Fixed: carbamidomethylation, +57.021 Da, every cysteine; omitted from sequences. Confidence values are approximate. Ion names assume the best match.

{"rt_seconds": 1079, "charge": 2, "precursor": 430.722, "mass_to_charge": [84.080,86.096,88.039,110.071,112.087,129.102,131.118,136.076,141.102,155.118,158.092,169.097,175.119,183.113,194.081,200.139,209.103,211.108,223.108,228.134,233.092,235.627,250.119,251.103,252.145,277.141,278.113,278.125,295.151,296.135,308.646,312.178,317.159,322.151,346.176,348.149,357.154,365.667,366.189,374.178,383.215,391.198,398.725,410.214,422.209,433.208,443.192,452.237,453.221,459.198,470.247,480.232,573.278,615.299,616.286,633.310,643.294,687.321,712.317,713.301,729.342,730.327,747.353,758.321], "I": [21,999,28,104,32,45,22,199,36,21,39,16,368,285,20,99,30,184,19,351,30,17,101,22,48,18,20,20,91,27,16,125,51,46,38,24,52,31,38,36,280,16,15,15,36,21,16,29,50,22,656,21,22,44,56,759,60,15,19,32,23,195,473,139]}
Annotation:
imm L/I: 86.096
y5+: 633.310
y4+: 470.247
y6+: 747.353
y1+: 175.119
b2+: 228.134
y3+: 383.215
imm Y: 136.076
y6-NH3+: 730.327
b2-NH3+: 211.108
y2+: 312.178
imm H: 110.071
int. NY-CO: 250.119
a2+: 200.139
y2-NH3+: 295.151
y5-NH3+: 616.286
y5++: 317.159
y4-NH3+: 453.221
y5-H2O+: 615.299
y1-NH3+: 158.092
y3-NH3+: 366.189
y6++: 374.178
precursor-NH3++: 422.209
imm R-NH3: 112.087
y6-NH3++: 365.667
int. AH: 209.103
int. YS-H2O: 233.092
y4-H2O+: 452.237
int. SAH: 296.135
y6-H2O+: 729.342
int. YS: 251.103
int. YSAH: 459.198
int. NY: 278.113
int. SAH-H2O: 278.125
int. YS-CO: 223.108
y4++: 235.627
b3+: 391.198
y5-NH3++: 308.646
Shortlist: {"LNYSAHR": "99%"}
PTMs: none; Calculated mass: 859.4300 Da; Matched intensity: 84%; Cleavages seen: 6 of 6; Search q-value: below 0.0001

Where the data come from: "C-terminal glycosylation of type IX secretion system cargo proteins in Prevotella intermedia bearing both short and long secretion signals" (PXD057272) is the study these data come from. The sample material stems from Prevotella intermedia ATCC 25611 = DSM 20706. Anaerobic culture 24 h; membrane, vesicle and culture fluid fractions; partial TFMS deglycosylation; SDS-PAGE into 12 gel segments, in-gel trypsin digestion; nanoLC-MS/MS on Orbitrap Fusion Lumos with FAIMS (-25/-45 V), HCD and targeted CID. Conditions of this sample: strain: ATCC 25611; medium: brain-heart infusion and tryptic soy broth with hemin, vitamin K and cysteine; time: 24 h growth. The proteins were cleaved with trypsin. Measured on Orbitrap Fusion Lumos.